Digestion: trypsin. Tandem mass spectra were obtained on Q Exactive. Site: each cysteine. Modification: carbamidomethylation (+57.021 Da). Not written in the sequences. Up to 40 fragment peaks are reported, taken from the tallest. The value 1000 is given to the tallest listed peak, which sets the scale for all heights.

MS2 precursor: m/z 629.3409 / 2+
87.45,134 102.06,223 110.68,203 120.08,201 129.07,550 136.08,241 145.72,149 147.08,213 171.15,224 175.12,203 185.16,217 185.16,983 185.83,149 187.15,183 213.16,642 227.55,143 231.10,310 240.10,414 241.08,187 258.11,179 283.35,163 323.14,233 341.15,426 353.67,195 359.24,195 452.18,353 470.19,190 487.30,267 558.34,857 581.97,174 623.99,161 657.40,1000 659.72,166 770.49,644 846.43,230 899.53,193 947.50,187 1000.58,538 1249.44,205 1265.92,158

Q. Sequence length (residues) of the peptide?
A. Number of residues: 11.

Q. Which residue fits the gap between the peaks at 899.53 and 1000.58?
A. A difference of 101.05 is observed; it matches threonine (T), residue mass 101.05.

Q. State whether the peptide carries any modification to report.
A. No modifications to list.

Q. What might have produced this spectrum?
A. EQTELVAQALR
Conf.: confident, 99%

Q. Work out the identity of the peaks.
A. 102.06 a1, 175.12 y1, 185.16 int LV-CO, 213.16 int LV, 231.10 int TE, 240.10 b2-H2O, 241.08 b2-NH3, 258.11 b2, 341.15 b3-H2O, 359.24 y3, 470.19 b4-H2O, 487.30 y4, 558.34 y5, 657.40 y6, 770.49 y7, 899.53 y8, 1000.58 y9

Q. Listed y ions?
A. y1, y3, y4, y5, y6, y7, y8 and y9.

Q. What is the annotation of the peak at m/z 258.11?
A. The signal at m/z 258.11 is annotated b2: the first 2 residues (EQ), charge 1+.